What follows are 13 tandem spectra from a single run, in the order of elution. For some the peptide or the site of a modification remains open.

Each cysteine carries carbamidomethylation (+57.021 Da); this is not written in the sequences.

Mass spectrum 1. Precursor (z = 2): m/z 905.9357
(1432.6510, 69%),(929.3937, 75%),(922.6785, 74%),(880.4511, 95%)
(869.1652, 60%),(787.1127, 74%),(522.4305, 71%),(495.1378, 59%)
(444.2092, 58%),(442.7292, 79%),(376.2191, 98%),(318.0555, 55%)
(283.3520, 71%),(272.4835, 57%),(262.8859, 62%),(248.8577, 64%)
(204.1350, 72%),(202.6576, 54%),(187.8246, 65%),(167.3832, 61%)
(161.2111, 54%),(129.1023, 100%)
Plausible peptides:
#1 KEADAMAVDGGQVYTAGK (possible)
Fragment annotation: y1-H2O (129.1023) | y2 (204.1350) | y4 (376.2191) | b4 (444.2092) | y9 (880.4511)

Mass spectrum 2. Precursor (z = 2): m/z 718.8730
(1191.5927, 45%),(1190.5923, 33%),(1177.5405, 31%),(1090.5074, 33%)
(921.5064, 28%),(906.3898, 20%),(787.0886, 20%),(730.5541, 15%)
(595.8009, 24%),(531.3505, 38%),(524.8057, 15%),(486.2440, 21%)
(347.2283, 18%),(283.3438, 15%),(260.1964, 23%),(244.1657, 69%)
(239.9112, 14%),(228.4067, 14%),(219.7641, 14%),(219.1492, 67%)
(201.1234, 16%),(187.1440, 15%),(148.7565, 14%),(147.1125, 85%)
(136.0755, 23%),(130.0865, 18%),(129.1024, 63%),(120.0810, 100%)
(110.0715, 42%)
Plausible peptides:
#1 FVGESDRDALSLK (probable)
Fragment annotation: imm F (120.0810) | y1-H2O (129.1024) | y1-NH3 (130.0865) | y1 (147.1125) | internal LS (201.1234) | a2 (219.1492) | y2 (260.1964) | y3 (347.2283) | y5 (531.3505) | y11^2+ (595.8009) | b8 (906.3898) | b10 (1090.5074) | b11 (1177.5405) | y11 (1190.5923) | y11 13C (1191.5927)

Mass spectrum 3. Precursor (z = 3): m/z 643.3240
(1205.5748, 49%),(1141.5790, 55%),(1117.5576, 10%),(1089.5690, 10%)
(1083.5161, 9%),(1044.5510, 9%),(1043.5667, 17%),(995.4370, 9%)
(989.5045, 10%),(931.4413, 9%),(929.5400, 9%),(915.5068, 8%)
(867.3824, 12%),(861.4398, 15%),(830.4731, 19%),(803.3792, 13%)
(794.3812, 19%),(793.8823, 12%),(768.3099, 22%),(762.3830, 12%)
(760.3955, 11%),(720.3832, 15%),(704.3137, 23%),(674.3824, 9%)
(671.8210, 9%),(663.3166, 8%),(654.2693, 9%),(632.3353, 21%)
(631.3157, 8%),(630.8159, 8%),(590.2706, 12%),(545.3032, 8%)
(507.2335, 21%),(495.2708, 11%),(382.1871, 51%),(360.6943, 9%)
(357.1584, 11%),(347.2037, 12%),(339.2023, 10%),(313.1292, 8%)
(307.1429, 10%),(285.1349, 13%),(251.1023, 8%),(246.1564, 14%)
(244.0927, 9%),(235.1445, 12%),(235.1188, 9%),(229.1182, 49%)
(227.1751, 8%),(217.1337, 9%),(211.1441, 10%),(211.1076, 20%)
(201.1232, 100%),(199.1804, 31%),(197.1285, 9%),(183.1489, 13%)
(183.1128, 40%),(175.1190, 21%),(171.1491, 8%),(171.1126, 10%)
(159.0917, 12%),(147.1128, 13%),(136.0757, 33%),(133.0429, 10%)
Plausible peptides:
#1 EVLPFHPLQVNM(+15.99)CATR (confident)
Fragment annotation: imm C(cam) (133.0429) | y1 (175.1190) | a2 (201.1232) | b2-H2O (211.1076) | b2 (229.1182) | internal PLQ (339.2023) | y3 (347.2037) | internal PFH (382.1871) | internal LPFH (495.2708) | y4 (507.2335) | y5-CH4SO (590.2706) | y5 (654.2693) | y11^2+ (671.8210) | y6-CH4SO (704.3137) | internal PFHPLQ (720.3832) | y6 (768.3099) | y13^2+ (793.8823) | y13^2+ 13C (794.3812) | y7-CH4SO (803.3792) | y7 (867.3824) | b8-H2O (915.5068) | y8-CH4SO (931.4413) | y8 (995.4370) | b9-H2O (1043.5667) | b9-NH3 (1044.5510) | y10-CH4SO (1141.5790) | y10 (1205.5748)
Another precursor seems to contribute: IIGAVDQIQQTQSGLEAR (3+, m/z 643.01): b2 (227.1751) | y2 (246.1564) | y5 (545.3032) | y6 (632.3353) | y7 (760.3955) | y8 (861.4398) | y9 (989.5045) | y10 (1117.5576)

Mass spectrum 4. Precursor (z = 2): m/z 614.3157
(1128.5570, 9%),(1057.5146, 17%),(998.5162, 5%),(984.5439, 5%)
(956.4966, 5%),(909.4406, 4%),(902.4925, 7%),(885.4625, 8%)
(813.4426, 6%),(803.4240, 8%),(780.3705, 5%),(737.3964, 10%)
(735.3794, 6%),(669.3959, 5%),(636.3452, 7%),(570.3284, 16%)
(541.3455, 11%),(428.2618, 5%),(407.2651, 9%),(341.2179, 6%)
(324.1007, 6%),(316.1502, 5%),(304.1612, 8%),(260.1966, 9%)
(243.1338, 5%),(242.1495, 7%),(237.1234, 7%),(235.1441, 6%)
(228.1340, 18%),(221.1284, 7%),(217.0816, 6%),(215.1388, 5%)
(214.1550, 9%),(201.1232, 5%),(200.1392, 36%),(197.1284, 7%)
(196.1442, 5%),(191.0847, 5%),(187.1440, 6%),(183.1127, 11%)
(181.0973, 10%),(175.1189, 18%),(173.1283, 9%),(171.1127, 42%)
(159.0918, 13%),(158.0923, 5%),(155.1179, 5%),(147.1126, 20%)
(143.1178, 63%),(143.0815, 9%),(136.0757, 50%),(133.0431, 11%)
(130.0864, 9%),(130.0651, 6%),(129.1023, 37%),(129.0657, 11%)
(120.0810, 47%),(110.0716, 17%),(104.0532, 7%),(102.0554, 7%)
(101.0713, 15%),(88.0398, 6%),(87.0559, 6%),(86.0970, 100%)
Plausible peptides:
#1 VAGDSEVYFLK (confident)
Fragment annotation: imm L/I (86.0970) | imm D (88.0398) | internal AG-CO (101.0713) | imm E (102.0554) | imm F (120.0810) | internal AG (129.0657) | y1-H2O (129.1023) | y1-NH3 (130.0864) | imm Y (136.0757) | a2 (143.1178) | y1 (147.1126) | b2 (171.1127) | a3 (200.1392) | internal SE (217.0816) | b3 (228.1340) | y2 (260.1966) | internal SEV (316.1502) | y3 (407.2651) | y4 (570.3284) | y5 (669.3959) | y7 (885.4625) | y9 (1057.5146) | y10 (1128.5570)

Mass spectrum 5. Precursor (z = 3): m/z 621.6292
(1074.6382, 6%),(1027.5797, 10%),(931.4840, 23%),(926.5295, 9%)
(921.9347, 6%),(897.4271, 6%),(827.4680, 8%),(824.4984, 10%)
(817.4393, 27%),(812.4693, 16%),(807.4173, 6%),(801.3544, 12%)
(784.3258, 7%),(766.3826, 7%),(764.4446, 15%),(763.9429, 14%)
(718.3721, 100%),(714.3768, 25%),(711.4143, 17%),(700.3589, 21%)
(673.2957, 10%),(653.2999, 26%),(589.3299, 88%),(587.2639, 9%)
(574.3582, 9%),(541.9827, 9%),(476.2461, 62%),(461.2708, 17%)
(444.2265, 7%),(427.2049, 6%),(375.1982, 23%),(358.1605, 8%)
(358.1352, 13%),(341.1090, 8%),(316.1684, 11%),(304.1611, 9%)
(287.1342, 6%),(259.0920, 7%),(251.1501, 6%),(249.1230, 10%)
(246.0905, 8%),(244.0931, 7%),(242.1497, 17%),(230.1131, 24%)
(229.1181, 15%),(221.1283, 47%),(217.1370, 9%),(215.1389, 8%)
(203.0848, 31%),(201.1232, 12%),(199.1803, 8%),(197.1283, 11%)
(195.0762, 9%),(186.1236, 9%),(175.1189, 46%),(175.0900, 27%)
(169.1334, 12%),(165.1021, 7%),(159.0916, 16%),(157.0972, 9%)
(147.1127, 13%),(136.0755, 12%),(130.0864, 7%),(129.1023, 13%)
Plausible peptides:
#1 AMLQNDQMNVELTAER (confident)
Fragment annotation: a2 (175.0900) | y1 (175.1189) | internal LT-H2O (197.1283) | internal VE-CO (201.1232) | b2 (203.0848) | internal LT (215.1389) | internal VE (229.1181) | y4-NH3^2+ (230.1131) | internal LQ (242.1497) | internal DQ (244.0931) | internal MN (246.0905) | y2-NH3 (287.1342) | y2 (304.1611) | b3 (316.1684) | internal QND (358.1352) | y3 (375.1982) | b4-NH3 (427.2049) | b4 (444.2265) | y4 (476.2461) | y5 (589.3299) | b6 (673.2957) | y6-H2O (700.3589) | y6 (718.3721) | b7-NH3 (784.3258) | b7 (801.3544) | y7 (817.4393) | y8 (931.4840)

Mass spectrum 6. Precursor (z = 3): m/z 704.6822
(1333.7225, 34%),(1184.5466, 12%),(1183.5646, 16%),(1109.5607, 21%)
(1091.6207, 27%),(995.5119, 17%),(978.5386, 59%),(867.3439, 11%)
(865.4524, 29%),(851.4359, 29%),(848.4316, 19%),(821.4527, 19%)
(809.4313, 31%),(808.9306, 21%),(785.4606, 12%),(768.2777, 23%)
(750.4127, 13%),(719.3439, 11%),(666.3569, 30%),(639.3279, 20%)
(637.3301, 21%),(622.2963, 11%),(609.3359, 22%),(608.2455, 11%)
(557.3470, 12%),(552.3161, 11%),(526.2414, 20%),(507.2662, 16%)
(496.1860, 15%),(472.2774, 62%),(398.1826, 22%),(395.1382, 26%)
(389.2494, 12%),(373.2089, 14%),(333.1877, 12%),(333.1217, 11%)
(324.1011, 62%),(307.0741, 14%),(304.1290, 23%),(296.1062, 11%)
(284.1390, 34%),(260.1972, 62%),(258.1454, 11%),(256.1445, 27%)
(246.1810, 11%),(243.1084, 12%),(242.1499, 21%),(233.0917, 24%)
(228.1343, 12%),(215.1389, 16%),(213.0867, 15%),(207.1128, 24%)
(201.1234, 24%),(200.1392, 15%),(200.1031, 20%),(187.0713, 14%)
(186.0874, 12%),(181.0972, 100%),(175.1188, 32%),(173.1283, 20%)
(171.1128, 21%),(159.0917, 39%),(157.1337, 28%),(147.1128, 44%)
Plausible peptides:
#1 YCATPWNQIIQQHPDIK (confident)
Fragment annotation: y1 (147.1128) | imm W (159.0917) | y2 (260.1972) | a2 (296.1062) | b2 (324.1011) | internal CAT (333.1217) | b3 (395.1382) | internal PWN (398.1826) | y4 (472.2774) | b4 (496.1860) | internal IQQH (507.2662) | internal PWNQ (526.2414) | y5 (609.3359) | internal PWNQI (639.3279) | y13^2+ (808.9306) | y13^2+ 13C (809.4313) | y7-NH3 (848.4316) | y7 (865.4524) | y8 (978.5386) | y9 (1091.6207) | y11 (1333.7225)

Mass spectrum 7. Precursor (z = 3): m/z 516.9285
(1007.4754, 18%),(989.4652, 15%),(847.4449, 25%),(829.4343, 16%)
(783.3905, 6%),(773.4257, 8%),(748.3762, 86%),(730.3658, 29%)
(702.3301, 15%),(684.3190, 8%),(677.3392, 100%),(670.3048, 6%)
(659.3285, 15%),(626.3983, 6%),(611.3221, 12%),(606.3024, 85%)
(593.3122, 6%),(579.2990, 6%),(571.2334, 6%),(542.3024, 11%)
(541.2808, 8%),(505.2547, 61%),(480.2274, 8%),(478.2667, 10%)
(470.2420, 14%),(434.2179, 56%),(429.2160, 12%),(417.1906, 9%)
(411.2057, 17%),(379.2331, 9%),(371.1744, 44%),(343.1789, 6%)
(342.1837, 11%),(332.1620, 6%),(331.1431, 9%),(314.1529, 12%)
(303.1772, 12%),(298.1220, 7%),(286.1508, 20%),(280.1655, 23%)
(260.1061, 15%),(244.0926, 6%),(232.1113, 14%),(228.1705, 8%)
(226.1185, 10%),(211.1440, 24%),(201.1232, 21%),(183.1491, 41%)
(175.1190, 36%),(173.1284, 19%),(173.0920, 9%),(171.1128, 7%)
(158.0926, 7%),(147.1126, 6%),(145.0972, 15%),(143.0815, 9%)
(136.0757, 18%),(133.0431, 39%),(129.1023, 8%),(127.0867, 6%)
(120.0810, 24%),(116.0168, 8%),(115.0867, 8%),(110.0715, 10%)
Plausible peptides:
#1 LSMPLCVAATAMQR (confident)
Fragment annotation: internal AA-CO (115.0867) | imm C(cam) (133.0431) | internal AA (143.0815) | internal AT-CO (145.0972) | y1-NH3 (158.0926) | internal VA (171.1128) | internal AT (173.0920) | a2 (173.1284) | y1 (175.1190) | internal PL-CO (183.1491) | b2 (201.1232) | internal PL (211.1440) | internal CV-CO (232.1113) | internal CV (260.1061) | y2-NH3 (286.1508) | y2 (303.1772) | b3-H2O (314.1529) | internal CVA (331.1431) | b3 (332.1620) | internal MPL (342.1837) | internal PLC (371.1744) | b4-H2O (411.2057) | y3-NH3 (417.1906) | b4 (429.2160) | y3 (434.2179) | internal PLCV (470.2420) | y4 (505.2547) | internal PLCVA (541.2808) | b5 (542.3024) | y5 (606.3024) | y6-H2O (659.3285) | y6 (677.3392) | b6-H2O (684.3190) | b6 (702.3301) | y7-H2O (730.3658) | y7 (748.3762) | b7-H2O (783.3905) | y8-H2O (829.4343) | y8 (847.4449) | y9-H2O (989.4652) | y9 (1007.4754)

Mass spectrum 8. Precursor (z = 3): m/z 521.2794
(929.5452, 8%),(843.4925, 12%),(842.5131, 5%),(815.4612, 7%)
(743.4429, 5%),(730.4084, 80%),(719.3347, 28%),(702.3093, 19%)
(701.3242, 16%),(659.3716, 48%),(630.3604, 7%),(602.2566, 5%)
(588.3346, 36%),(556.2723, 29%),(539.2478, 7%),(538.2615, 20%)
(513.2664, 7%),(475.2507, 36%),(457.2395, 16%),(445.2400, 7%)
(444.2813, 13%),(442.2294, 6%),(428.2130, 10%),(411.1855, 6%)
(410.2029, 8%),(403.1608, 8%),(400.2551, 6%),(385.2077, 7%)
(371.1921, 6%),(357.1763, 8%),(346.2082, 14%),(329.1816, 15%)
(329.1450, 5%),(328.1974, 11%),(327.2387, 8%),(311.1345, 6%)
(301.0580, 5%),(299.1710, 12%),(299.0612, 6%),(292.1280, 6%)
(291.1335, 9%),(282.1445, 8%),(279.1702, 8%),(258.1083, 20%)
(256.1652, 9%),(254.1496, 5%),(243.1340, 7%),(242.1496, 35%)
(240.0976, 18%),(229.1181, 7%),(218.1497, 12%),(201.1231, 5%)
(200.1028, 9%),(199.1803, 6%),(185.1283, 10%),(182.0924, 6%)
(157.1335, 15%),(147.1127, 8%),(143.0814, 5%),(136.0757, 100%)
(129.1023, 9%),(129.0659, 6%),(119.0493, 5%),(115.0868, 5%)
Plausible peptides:
#1 QAVEQYLAAIEQAK (confident)
Fragment annotation: internal AA-CO (115.0868) | y1-H2O (129.1023) | imm Y (136.0757) | internal AA (143.0814) | y1 (147.1127) | internal LA-CO (157.1335) | b2-H2O (182.0924) | internal LA (185.1283) | b2 (200.1028) | y2-NH3 (201.1231) | y2 (218.1497) | internal VE (229.1181) | internal EQ-H2O (240.0976) | internal IE (243.1340) | internal LAA (256.1652) | internal EQ (258.1083) | b3-NH3 (282.1445) | internal QY (292.1280) | b3 (299.1710) | internal EQA-H2O (311.1345) | y3-H2O (328.1974) | internal EQA (329.1450) | y3-NH3 (329.1816) | y3 (346.2082) | internal VEQ (357.1763) | internal IEQ (371.1921) | internal AAIE (385.2077) | b4-H2O (410.2029) | b4-NH3 (411.1855) | b4 (428.2130) | internal AIEQ (442.2294) | y4-H2O (457.2395) | y4 (475.2507) | b5-H2O (538.2615) | b5-NH3 (539.2478) | b5 (556.2723) | y5 (588.3346) | y6 (659.3716) | b6-H2O (701.3242) | b6-NH3 (702.3093) | b6 (719.3347) | y7 (730.4084) | y8 (843.4925)
Another precursor seems to contribute: ISVLWPSLK (2+, m/z 521.82): y4 (444.2813) | y5 (630.3604) | y6 (743.4429) | y7 (842.5131) | y8 (929.5452)

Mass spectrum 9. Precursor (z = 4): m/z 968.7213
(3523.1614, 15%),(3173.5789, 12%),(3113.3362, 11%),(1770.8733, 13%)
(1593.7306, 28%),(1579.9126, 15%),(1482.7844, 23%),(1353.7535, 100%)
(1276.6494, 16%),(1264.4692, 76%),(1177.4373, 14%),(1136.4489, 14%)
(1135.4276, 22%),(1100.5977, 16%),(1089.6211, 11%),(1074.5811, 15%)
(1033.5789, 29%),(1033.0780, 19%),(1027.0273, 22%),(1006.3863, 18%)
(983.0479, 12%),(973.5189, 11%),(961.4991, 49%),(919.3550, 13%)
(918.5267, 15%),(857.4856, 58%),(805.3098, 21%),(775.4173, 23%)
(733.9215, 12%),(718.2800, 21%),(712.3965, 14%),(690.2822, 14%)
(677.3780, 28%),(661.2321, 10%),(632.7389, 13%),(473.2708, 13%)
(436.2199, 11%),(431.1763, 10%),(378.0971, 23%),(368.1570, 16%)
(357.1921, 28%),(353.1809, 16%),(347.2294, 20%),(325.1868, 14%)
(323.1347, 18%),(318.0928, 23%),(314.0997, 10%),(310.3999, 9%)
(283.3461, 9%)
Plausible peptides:
#1 SSGGEHYSGGSEELSDDITQQQLLPGVKDPNLWTVK (probable)
Fragment annotation: internal SDD (318.0928) | internal PNL (325.1868) | y3 (347.2294) | internal LSDD (431.1763) | b13^2+ (632.7389) | y12^2+ (677.3780) | a7 (690.2822) | b7 (718.2800) | y13^2+ (733.9215) | b8 (805.3098) | y7 (857.4856) | y16^2+ (918.5267) | b10 (919.3550) | b11 (1006.3863) | y18^2+ (1033.0780) | y18^2+ 13C (1033.5789) | y19^2+ (1089.6211) | y9 (1100.5977) | b12 (1135.4276) | b13 (1264.4692) | y12 (1353.7535) | y14 (1579.9126)

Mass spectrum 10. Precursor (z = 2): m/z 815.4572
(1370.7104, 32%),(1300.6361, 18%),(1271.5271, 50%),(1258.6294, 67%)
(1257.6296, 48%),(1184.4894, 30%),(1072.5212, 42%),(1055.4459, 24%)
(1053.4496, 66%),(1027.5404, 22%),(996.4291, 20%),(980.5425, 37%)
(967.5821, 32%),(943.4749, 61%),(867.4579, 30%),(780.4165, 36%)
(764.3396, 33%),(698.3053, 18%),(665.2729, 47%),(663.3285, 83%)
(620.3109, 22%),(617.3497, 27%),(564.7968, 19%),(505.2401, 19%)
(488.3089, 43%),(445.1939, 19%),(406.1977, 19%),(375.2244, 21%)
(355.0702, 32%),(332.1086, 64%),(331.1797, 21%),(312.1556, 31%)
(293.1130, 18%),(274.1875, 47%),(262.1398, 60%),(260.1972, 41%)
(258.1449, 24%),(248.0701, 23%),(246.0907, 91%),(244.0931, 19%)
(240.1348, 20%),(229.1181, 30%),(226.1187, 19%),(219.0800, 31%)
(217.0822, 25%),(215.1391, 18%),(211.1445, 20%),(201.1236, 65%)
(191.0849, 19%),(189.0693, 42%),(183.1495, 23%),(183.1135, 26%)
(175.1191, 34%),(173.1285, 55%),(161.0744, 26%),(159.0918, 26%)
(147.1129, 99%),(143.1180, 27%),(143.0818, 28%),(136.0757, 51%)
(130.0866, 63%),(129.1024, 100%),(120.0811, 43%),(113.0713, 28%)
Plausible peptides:
#1 LRDFMPPGLTEIIK (probable)
Fragment annotation: imm F (120.0811) | y1-H2O (129.1024) | y1-NH3 (130.0866) | y1 (147.1129) | y2 (260.1972) | b10^2+ (564.7968) | b11-H2O^2+ (620.3109) | b5 (663.3285) | y9 (967.5821) | b9 (1027.5404) | b11 (1257.6296) | b11 13C (1258.6294) | b12 (1370.7104)
Another precursor seems to contribute: GMGLSMGTMVCGWDK (2+, m/z 815.35): b2 (189.0693) | b3 (246.0907) | y2 (262.1398) | y4 (505.2401) | y5 (665.2729) | y6 (764.3396) | y8 (996.4291) | y9 (1053.4496) | y10 (1184.4894) | y11 (1271.5271)

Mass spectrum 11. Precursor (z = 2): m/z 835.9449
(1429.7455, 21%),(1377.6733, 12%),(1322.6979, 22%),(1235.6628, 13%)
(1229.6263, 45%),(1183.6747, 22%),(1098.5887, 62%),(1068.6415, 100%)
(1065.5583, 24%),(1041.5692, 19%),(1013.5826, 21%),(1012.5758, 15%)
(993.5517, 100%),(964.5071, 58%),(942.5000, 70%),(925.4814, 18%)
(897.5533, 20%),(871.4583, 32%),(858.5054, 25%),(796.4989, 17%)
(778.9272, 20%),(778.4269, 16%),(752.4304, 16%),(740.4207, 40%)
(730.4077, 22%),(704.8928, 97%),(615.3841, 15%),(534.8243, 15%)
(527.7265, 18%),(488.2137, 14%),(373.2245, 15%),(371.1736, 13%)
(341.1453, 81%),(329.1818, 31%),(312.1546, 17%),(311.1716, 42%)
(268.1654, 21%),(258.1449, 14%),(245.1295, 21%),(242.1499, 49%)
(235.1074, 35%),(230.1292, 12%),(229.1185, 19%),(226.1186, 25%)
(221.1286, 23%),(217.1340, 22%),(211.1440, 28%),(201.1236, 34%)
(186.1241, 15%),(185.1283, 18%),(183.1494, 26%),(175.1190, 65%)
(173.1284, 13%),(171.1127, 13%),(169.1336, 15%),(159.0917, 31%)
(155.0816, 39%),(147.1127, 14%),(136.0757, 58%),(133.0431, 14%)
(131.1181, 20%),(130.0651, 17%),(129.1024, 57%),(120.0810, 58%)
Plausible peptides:
#1 LQSIMGVAMPLFHAR (confident)
Fragment annotation: imm F (120.0810) | y1 (175.1190) | b2 (242.1499) | b3-H2O (311.1716) | b3-NH3 (312.1546) | b3 (329.1818) | y6 (740.4207) | y7 (871.4583) | y8 (942.5000) | y9 (1041.5692) | y10 (1098.5887) | y11 (1229.6263) | y13 (1429.7455)

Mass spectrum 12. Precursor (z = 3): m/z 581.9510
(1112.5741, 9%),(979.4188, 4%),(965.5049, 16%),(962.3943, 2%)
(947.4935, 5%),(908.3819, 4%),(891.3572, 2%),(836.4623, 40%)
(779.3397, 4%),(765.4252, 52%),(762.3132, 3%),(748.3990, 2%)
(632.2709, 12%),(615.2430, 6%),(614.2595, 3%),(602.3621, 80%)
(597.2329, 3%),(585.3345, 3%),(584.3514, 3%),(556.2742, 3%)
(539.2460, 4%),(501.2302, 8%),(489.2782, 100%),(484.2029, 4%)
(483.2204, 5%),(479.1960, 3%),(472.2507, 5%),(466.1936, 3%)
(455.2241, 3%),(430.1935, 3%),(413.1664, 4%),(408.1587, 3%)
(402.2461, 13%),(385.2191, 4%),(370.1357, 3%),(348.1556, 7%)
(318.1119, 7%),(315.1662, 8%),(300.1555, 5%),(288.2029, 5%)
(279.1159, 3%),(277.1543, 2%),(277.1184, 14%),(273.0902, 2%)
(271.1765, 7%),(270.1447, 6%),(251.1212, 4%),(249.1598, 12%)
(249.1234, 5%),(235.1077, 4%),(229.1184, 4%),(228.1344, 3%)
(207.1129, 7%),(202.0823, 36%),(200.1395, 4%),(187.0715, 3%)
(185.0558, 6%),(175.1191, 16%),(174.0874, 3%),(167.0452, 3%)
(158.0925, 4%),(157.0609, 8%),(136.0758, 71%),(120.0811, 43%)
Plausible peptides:
#1 SNIDSMFEAYIANLR (probable)
Fragment annotation: imm F (120.0811) | imm Y (136.0758) | y1-NH3 (158.0925) | a2 (174.0874) | y1 (175.1191) | b2-NH3 (185.0558) | b2 (202.0823) | y2-NH3 (271.1765) | y2 (288.2029) | b3 (315.1662) | internal FEA (348.1556) | y3-NH3 (385.2191) | y3 (402.2461) | internal MFE (408.1587) | b4-NH3 (413.1664) | b4 (430.1935) | internal MFEA (479.1960)

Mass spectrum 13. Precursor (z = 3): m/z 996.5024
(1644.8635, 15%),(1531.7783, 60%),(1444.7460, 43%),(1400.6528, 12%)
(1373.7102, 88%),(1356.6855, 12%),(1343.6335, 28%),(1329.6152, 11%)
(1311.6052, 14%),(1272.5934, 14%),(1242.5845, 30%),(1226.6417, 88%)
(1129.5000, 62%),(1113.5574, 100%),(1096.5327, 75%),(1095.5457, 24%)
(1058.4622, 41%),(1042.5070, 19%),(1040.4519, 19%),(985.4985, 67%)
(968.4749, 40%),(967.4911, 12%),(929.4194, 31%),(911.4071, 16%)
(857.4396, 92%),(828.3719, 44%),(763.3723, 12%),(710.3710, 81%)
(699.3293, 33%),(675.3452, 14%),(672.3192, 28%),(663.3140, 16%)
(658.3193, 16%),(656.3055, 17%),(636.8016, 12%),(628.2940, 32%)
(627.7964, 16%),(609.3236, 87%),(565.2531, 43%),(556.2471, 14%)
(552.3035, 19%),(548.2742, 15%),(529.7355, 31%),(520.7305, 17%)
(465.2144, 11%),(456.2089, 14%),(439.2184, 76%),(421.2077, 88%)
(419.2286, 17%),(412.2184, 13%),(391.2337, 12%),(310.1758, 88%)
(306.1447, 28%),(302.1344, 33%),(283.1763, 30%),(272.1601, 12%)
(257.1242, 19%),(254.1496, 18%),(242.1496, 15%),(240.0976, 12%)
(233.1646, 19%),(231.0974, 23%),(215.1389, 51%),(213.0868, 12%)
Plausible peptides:
#1 LTPGKESEAETEALSAFIQQFTGIEYK (confident)
Fragment annotation: internal ET-H2O (213.0868) | b2 (215.1389) | internal ET (231.0974) | internal IQ (242.1496) | internal ALS-H2O (254.1496) | internal QQ (257.1242) | internal ALS (272.1601) | internal PGK (283.1763) | internal AET (302.1344) | internal SAF (306.1447) | y2 (310.1758) | internal PGKE (412.2184) | internal LSAF (419.2286) | y3-H2O (421.2077) | y3 (439.2184) | y9-H2O^2+ (548.2742) | y4 (552.3035) | y5 (609.3236) | b12-H2O^2+ (627.7964) | b12-NH3^2+ (628.2940) | b12^2+ (636.8016) | b13-H2O^2+ (663.3140) | b13^2+ (672.3192) | y6 (710.3710) | b15-H2O^2+ (763.3723) | y7 (857.4396) | y8-H2O (967.4911) | y8-NH3 (968.4749) | y8 (985.4985) | b10 (1042.5070) | y9-H2O (1095.5457) | y9-NH3 (1096.5327) | y9 (1113.5574) | y10 (1226.6417) | b12 (1272.5934) | b13 (1343.6335) | y11-NH3 (1356.6855) | y11 (1373.7102) | y12 (1444.7460) | y13 (1531.7783) | y14 (1644.8635)

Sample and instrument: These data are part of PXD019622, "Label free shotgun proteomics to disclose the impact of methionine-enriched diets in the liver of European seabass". The origin of the sample is Dicentrarchus labrax. European seabass juveniles were fed plant-based diets with four dietary methionine levels (0.77%, 1%, 1.36% and 1.66% w/w; 1% is the reference diet) for 85 days in triplicate tanks. Liver proteomes of three fish per tank (nine per diet) were compared by label-free shotgun proteomics to assess the hepatic response to methionine supplementation. Conditions of this sample: material: liver; time: 85 days of feeding. The peptides result from digestion with trypsin. What were the spectra measured on? Q Exactive.